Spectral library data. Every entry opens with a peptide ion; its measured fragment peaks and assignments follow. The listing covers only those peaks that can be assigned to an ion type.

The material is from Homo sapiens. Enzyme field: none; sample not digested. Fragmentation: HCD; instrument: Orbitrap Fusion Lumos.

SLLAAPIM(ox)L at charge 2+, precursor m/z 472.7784
(173.129 1.000) "a2"; (489.274 0.540) "y4"; (201.123 0.420) "b2"; (279.137 0.377) "y2"; (358.179 0.219) "int PIM(ox)";
(215.139 0.168) "y2-CH4SO"; (132.102 0.167) "y1"; (560.312 0.147) "y5"; (456.281 0.121) "b5"; (314.208 0.119) "b3";
(211.144 0.089) "int PI"; (429.216 0.086) "int APIM(ox)"; (425.276 0.078) "y4-CH4SO"; (185.128 0.075) "int LA"; (183.149 0.074) "int PI-CO";
(261.126 0.066) "y2-H2O"; (438.273 0.062) "b5-H2O"; (666.415 0.061) "b7"
Conf.: 0.95

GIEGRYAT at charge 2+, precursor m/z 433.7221
(696.331 1.000) "y6"; (143.118 0.863) "a2"; (567.289 0.308) "y5"; (678.320 0.129) "y6-H2O"; (171.113 0.124) "b2";
(120.066 0.069) "y1"; (136.076 0.044) "imm(Y)"; (719.384 0.044) "a7"; (747.378 0.037) "b7"; (343.172 0.035) "int EGR";
(513.277 0.032) "b5"; (549.278 0.025) "y5-H2O"; (496.251 0.023) "b5-NH3"; (676.343 0.022) "b6"
Conf.: 0.99

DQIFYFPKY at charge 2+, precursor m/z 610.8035
(244.093 1.000) "b2"; (407.229 0.873) "y3"; (226.155 0.529) "int PK"; (864.430 0.373) "y6"; (977.514 0.303) "y7";
(554.298 0.281) "y4"; (227.066 0.203) "b2-NH3"; (357.177 0.182) "b3"; (310.176 0.165) "y2"; (717.362 0.145) "y5";
(226.082 0.100) "b2-H2O"; (424.223 0.082) "int IFY"; (373.223 0.071) "int FPK"; (120.081 0.068) "imm(F)"; (261.160 0.062) "int IF";
(216.098 0.060) "a2"; (311.140 0.057) "int FY"; (504.245 0.049) "b4"; (136.076 0.049) "imm(Y)"; (283.144 0.044) "int FY-CO";
(340.149 0.037) "b3-NH3"; (233.165 0.031) "int IF-CO"; (182.082 0.029) "y1"; (245.129 0.025) "int FP"; (487.220 0.024) "b4-NH3"
Conf.: 0.99

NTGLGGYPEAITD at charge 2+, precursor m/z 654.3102
(235.093 1.000) "y2"; (645.303 0.356) "y6"; (298.140 0.257) "int PEA"; (646.283 0.232) "b7-NH3"; (216.098 0.230) "b2";
(136.076 0.202) "imm(Y)"; (663.310 0.193) "b7"; (960.442 0.166) "b10"; (943.420 0.162) "b10-NH3"; (411.224 0.160) "int PEAI";
(217.082 0.153) "y2-H2O"; (942.428 0.141) "b10-H2O"; (227.103 0.140) "int PE"; (273.119 0.131) "b3"; (889.404 0.125) "b9";
(215.139 0.107) "int IT"; (188.103 0.098) "a2"; (134.045 0.075) "y1"; (635.314 0.074) "a7"
Conf.: 0.99

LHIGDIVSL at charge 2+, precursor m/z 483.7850
(219.134 1.000) "y2"; (649.368 0.782) "b6"; (132.102 0.397) "y1"; (536.283 0.381) "b5"; (748.436 0.367) "b7";
(251.150 0.310) "b2"; (114.091 0.231) "y1-H2O"; (621.373 0.192) "a6"; (364.235 0.159) "b3"; (518.274 0.112) "b5-H2O";
(720.442 0.103) "a7"; (817.461 0.095) "b8-H2O"; (201.124 0.093) "y2-H2O"; (835.467 0.092) "b8"; (423.199 0.084) "int HIGD";
(187.108 0.070) "int VS"
Conf.: 0.99